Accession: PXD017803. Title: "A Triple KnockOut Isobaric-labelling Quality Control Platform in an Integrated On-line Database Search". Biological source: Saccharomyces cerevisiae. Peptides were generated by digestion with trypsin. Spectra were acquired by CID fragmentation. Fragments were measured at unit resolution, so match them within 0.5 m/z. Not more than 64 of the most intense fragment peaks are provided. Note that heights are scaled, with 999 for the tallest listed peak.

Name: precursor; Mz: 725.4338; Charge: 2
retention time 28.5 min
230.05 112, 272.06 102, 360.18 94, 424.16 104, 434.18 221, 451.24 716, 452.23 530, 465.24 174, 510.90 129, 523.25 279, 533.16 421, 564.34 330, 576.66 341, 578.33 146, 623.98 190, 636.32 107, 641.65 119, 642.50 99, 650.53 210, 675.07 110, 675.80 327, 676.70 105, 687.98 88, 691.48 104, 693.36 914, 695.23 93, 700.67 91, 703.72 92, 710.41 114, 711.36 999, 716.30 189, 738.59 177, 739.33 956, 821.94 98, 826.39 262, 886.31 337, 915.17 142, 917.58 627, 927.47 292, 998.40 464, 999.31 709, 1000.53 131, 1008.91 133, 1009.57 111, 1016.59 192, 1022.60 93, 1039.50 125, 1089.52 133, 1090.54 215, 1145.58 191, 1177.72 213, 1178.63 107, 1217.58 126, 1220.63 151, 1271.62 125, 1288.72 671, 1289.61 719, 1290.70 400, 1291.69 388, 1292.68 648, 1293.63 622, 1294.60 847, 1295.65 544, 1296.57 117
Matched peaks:
ion	m/z
a1	424.16
y1-NH3	434.18
y1	451.24
b2	523.25
y2	564.34
y3-H2O	693.36
y3	711.36
parent-H2O(2+)	716.30
b4	739.33
y4	826.39
b5	886.31
y5	927.47
y6	998.40
Best hit: (+304.21)-FATDFIK(+304.21) (prob. 0.99)
Monoisotopic mass: 1448.8489 Da
Mass error: +2.9 ppm
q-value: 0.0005
Protein: SMY2 homolog 2 (SYH1, Q02875)
Protein positions: 801-807
Measured neutral mass: 1448.853 Da
Order not shown by the fragments: none